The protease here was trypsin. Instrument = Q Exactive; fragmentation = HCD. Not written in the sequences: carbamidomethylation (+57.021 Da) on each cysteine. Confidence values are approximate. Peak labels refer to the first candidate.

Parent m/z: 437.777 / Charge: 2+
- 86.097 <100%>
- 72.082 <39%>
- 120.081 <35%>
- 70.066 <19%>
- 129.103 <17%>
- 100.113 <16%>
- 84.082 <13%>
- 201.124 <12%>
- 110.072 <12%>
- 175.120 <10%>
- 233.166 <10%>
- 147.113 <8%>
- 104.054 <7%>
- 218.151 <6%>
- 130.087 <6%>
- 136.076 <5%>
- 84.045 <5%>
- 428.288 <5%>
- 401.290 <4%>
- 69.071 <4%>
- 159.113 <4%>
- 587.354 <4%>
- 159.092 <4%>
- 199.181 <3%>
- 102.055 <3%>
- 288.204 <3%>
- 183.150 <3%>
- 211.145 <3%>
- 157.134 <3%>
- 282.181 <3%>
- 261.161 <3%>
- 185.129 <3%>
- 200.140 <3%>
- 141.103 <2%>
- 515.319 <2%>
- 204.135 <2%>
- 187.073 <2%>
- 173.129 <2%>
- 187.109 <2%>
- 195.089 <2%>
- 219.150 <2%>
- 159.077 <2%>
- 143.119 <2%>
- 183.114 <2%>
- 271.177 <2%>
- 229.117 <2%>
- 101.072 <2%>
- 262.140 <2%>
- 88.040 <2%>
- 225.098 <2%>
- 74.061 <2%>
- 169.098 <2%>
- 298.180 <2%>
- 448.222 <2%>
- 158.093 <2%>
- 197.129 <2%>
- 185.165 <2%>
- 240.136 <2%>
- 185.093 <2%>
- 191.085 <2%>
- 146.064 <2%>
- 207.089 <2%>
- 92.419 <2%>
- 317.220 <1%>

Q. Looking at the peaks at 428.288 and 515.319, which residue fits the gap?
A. gap=87.031; residue=serine (S); residue mass=87.032

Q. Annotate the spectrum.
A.
70.066 immonium P
72.082 immonium V
84.082 immonium K-NH3
86.097 immonium L/I
120.081 immonium F
129.103 y(1)-H2O
130.087 y(1)-NH3
147.113 y(1)
157.134 internal-LA-CO
159.113 internal-VS-CO
169.098 internal-VS-H2O
183.150 internal-PL-CO
185.093 internal-SP
185.129 internal-LA
187.109 internal-VS
200.140 y(2)-H2O
201.124 y(2)-NH3
211.145 internal-PL
218.151 y(2)
233.166 a(2)
261.161 b(2)
282.181 internal-PLA
298.180 internal-SPL
428.288 y(4)
515.319 y(5)

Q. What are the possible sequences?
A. IFVSPLAK
Certainty: 0.98